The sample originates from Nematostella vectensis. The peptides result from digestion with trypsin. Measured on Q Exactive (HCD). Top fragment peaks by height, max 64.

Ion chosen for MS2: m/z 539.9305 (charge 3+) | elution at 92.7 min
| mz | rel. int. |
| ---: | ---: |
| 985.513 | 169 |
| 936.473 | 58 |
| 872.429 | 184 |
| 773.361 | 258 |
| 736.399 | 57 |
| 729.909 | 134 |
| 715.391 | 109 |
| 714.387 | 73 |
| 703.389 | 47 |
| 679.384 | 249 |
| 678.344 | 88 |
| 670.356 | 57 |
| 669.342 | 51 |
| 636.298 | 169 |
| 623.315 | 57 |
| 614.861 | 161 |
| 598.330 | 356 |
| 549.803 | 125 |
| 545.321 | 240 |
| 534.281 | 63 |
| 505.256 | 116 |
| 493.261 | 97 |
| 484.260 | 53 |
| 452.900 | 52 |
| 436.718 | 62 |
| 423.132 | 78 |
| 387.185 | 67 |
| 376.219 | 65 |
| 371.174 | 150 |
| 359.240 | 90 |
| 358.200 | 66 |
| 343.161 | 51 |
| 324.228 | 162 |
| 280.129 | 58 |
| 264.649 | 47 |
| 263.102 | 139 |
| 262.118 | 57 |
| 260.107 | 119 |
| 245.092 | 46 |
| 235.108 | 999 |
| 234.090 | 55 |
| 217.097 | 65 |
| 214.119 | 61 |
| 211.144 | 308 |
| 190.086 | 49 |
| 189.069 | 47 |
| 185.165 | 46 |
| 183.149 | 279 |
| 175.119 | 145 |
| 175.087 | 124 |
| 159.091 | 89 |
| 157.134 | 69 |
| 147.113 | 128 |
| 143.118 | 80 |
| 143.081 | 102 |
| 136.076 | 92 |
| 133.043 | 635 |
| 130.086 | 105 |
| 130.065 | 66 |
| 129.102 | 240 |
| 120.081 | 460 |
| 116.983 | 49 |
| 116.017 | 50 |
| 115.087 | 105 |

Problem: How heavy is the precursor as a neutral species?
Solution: First m/z − 1.00728, then × 3: 1616.770 Da.

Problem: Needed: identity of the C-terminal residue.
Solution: That is lysine (K).

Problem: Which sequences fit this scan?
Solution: DFC[+57.0215]PLLVHMETQK (confident)

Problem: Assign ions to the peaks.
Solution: 120.081 = imm(F); 129.102 = y1-H2O; 130.086 = y1-NH3; 133.043 = imm(C(cam)); 147.113 = y1; 183.149 = int. PL-CO; 211.144 = int. PL; 235.108 = a2; 245.092 = b2-H2O; 263.102 = b2; 324.228 = int. PLL; 371.174 = int. C[+57.0215]PL; 376.219 = y3; 387.185 = y6^2; 423.132 = b3; 436.718 = y7^2; 484.260 = y8-H2O^2; 493.261 = y8^2; 505.256 = y4; 549.803 = y9^2; 598.330 = y10^2; 636.298 = y5; 669.342 = y11-H2O^2; 678.344 = y11^2; 773.361 = y6; 872.429 = y7; 985.513 = y8

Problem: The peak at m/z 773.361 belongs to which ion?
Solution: That's y6 at m/z 773.361, in other words the last 6 residues (HMETQK), charge 1+.

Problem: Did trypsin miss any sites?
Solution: Zero missed sites.

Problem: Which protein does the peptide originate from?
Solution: CS domain-containing protein (NEMVEDRAFT_v1g245344, A7SHP9), residues 423 to 435.

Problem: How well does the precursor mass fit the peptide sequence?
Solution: Calc. m/z 539.9303, error +0.4 ppm.